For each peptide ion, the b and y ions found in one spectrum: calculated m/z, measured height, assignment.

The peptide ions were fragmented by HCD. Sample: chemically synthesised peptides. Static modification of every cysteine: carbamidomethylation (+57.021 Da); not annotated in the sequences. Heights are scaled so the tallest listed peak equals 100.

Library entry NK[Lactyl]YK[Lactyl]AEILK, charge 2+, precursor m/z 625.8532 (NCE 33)
147.11 61 y1
260.20 39 y2
315.17 94 b2
373.28 10 y3
468.77 6 y7++
478.23 20 b3
502.32 12 y4
568.83 7 y8++
573.36 44 y5
678.35 8 b4
749.38 5 b5
773.48 59 y6
936.54 100 y7

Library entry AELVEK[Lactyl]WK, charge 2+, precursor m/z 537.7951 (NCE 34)
147.11 31 y1
201.09 100 b2
314.17 22 b3
333.19 34 y2
381.21 3 y5++
413.24 3 b4
533.31 24 y3
662.35 66 y4
761.42 59 y5
874.50 46 y6
1003.55 3 y7

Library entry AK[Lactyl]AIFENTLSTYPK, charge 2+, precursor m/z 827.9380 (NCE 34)
147.11 10 y1
244.17 46 y2
272.16 82 b2
343.20 100 b3
407.23 15 y3
456.28 5 b4
508.28 8 y4
595.31 22 y5
809.44 7 y7
923.48 14 y8
1052.53 17 y9
1199.59 37 y10
1312.68 13 y11
1383.72 23 y12

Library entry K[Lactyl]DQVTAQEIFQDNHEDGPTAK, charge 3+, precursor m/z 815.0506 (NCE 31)
147.11 92 y1
218.15 25 y2
316.15 79 b2
319.20 7 y3
358.18 3 b6++
359.17 1 y7++
416.25 1 y4
422.21 2 b7++
427.70 1 y8++
444.21 100 b3
473.27 63 y5
484.73 31 y9++
486.74 8 b8++
542.24 19 y10++
543.28 35 b4
588.30 21 y6
644.32 17 b5
679.80 37 y12++
715.36 2 b6
717.34 22 y7
795.38 7 b13++
800.87 8 y14++
843.42 7 b7
854.40 13 y8
900.41 25 y16++
928.43 4 b15++
950.94 13 y17++
968.44 18 y9
972.46 25 b8
1000.47 20 y18++
1064.50 6 y19++
1083.47 65 y10
1085.55 8 b9
1122.01 5 y20++
1211.53 16 y11
1358.60 32 y12
1471.68 30 y13
1600.72 4 y14

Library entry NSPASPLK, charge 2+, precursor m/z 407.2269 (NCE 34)
147.11 6 y1
202.08 1 b2
222.64 2 y4++
258.16 1 y5++
299.14 1 b3
306.69 24 y6++
444.28 100 y4
515.32 23 y5
554.26 1 b6
612.37 16 y6

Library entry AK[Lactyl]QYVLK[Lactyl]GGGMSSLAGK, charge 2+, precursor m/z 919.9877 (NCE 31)
147.11 49 y1
204.13 16 y2
272.16 100 b2
275.17 14 y3
388.26 16 y4
400.22 93 b3
404.21 22 y9++
475.29 6 y5
545.30 3 b9++
562.32 19 y6
563.28 26 b4
589.32 10 y12++
662.35 28 b5
693.36 11 y7
750.38 4 y8
775.43 2 b6
807.40 22 y9
818.42 4 b15++
864.42 43 y10
884.47 7 y16++
975.55 7 b7
1064.54 28 y11
1089.59 2 b9
1177.62 36 y12
1276.69 22 y13
1439.76 8 y14
1567.81 18 y15

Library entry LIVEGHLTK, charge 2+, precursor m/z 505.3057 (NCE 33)
147.11 7 y1
227.18 34 b2
248.16 6 y2
326.24 3 b3
361.24 6 y3
392.22 7 y7++
448.76 2 y8++
455.29 7 b4
498.30 4 y4
555.32 22 y5
649.37 3 b6
684.37 33 y6
783.44 100 y7
896.52 14 y8

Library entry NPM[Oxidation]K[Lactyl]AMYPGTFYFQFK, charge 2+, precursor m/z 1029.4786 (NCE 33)
147.11 8 y1
212.10 17 b2
294.18 26 y2
359.14 25 b3
422.24 12 y3
559.25 15 b4
569.31 29 y4
630.29 27 b5
732.37 19 y5
761.33 13 b6
879.44 10 y6
924.40 8 b7
972.46 3 y15++
980.49 5 y7
1037.51 8 y8
1134.56 100 y9
1179.52 2 b10
1297.63 28 y10
1428.67 18 y11
1499.70 17 y12
1699.82 9 y13

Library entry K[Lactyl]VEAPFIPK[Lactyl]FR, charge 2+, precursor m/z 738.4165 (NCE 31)
175.12 15 y1
300.19 49 b2
322.19 5 y2
429.23 36 b3
429.24 36 b7++
440.26 1 y6++
488.78 1 y7++
500.27 12 b4
522.30 2 y3
524.30 1 y8++
597.32 5 b5
619.36 49 y4
732.44 8 y5
744.39 2 b6
857.48 5 b7
879.51 13 y6
976.56 100 y7
1047.60 41 y8
1176.64 77 y9
1275.71 7 y10

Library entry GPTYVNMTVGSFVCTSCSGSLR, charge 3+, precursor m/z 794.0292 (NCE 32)
175.12 100 y1
288.20 7 y2
419.19 4 b4
432.26 21 y4
434.20 5 y8++
514.22 14 y9++
518.26 52 b5
519.29 39 y5
632.30 31 b6
679.32 20 y6
766.35 43 y7
864.39 22 b8
867.40 55 y8
1020.48 21 b10
1027.43 62 y9
1126.50 12 y10
1254.58 6 b12